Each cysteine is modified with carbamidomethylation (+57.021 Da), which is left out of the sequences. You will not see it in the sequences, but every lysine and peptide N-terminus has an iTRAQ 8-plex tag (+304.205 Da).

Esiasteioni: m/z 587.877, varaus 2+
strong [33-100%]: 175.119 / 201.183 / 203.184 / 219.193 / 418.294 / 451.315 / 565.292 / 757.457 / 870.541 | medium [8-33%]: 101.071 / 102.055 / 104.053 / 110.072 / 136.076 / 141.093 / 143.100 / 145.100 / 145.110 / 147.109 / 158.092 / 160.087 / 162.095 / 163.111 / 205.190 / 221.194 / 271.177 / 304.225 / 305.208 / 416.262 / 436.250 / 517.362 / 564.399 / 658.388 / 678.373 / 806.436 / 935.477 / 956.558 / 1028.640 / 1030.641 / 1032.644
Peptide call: LVLEQLR 0.95
Modified residues: only the fixed ones
Formula: C46[13C]7H95N14[15N]O14
Calculated mass: 1173.7388 Da
Protein match: Myosin-11 (MYH11, P35749)
Residues: 694-700
Stretches of unproven order: L3-E4, Q5-L6
Peak identities: b1 = 418.294, y1 = 175.119, y6 = 757.457, y5 = 658.388, b2 = 517.362, y3 = 416.262, imm(Q) = 101.071, imm(E) = 102.055, y1-NH3 = 158.092, y2-NH3 = 271.177

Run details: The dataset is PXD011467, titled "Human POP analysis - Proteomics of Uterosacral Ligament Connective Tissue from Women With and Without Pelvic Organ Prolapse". Source organism: Homo sapiens. Recorded for this sample: material: uterosacral ligament connective tissue. The digesting enzyme was trypsin. Run on Q Exactive.